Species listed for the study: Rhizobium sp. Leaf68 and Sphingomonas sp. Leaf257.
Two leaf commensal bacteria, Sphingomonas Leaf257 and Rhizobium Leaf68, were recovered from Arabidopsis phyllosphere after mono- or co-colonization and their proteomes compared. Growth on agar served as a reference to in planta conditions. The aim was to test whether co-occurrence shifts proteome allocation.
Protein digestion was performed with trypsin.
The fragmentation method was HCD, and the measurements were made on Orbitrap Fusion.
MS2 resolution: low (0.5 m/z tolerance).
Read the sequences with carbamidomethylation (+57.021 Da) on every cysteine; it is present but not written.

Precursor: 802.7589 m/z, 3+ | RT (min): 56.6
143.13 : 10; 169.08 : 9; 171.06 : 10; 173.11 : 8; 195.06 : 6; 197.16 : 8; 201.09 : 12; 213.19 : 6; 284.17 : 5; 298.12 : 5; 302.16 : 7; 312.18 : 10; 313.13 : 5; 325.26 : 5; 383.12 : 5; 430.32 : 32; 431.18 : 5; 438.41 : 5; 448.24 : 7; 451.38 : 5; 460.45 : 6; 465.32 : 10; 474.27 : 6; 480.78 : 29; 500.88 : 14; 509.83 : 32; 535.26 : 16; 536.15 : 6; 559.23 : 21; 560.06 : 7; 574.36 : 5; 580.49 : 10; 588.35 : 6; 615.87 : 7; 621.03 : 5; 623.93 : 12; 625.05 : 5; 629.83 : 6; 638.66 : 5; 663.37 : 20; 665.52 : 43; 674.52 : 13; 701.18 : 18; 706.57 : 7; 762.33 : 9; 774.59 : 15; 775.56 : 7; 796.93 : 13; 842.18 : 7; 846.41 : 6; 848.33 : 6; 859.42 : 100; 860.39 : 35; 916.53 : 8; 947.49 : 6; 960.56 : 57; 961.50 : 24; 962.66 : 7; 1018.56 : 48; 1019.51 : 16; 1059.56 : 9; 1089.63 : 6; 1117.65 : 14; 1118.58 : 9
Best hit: AVAGVRYETAVETVTPVQSATTR - secure
PTMs: none | Precursor error: -0.1 ppm | Observed mass: 2405.255 Da
Fragment assignments:
143.13  a(2)
171.06  b(2)
430.32  y(8)^2
448.24  y(4)
474.27  b(9)^2
480.78  y(9)^2
509.83  b(10)^2
535.26  y(5)
536.15  y(5) M+1
559.23  b(11)^2
623.93  b(12)^2
663.37  y(6)
665.52  b(13)-H2O^2
674.52  b(13)^2
762.33  y(7)
774.59  b(15)^2
796.93  p-H2O^3
846.41  b(8)
859.42  y(8)
860.39  y(8) M+1
947.49  b(9)
960.56  y(9)
961.50  y(9) M+1
1018.56  b(10)
1019.51  b(10) M+1
1059.56  y(10)
1117.65  b(11)